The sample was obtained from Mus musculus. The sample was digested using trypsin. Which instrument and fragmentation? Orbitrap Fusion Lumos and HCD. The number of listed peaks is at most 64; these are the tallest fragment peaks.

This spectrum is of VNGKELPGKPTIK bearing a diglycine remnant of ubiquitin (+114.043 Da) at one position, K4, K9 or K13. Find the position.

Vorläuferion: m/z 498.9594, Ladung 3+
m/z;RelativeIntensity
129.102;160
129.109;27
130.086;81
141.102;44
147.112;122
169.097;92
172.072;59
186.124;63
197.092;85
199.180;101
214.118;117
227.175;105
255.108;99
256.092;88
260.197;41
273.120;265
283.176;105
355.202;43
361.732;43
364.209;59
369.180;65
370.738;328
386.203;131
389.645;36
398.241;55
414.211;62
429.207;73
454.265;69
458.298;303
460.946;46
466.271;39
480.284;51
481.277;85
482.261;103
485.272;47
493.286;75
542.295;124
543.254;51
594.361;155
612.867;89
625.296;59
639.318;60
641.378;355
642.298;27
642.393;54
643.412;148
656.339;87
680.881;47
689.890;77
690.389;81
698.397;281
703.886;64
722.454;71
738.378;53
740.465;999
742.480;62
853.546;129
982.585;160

Localized to K4: VNGK[+114.0429]ELPGKPTIK. With the modification on K4 there is a fit to y7++ at 370.738, y7 at 740.465 and y9 at 982.585; with it on K9 there is not. K4 accounts for y7++ at 370.738, y4 at 458.298 and y7 at 740.465, which K13 cannot do.

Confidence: 0.99
Interpreted peaks:
740.465: y7
641.378: y11++
370.738: y7++
458.298: y4
698.397: y12++
129.102: y1-H2O
982.585: y9
594.361: int. PGKPTI
643.412: y6
853.546: y8
542.295: int. GK[+114.0429]EL
147.112: y1
214.118: b2
283.176: int. PGK
612.867: y10++
481.277: int. PGKPT
197.092: b2-NH3
130.086: y1-NH3
690.389: y12-NH3++ iso1
689.890: y12-NH3++
493.286: p-NH3+++
429.207: int. GK[+114.0429]E
722.454: y7-H2O
186.124: a2
414.211: int. NGK[+114.0429]
625.296: b5-NH3
172.072: int. NG
738.378: b6-NH3
543.254: int. NGK[+114.0429]E
485.272: int. K[+114.0429]EL
361.732: y7-H2O++
260.197: y2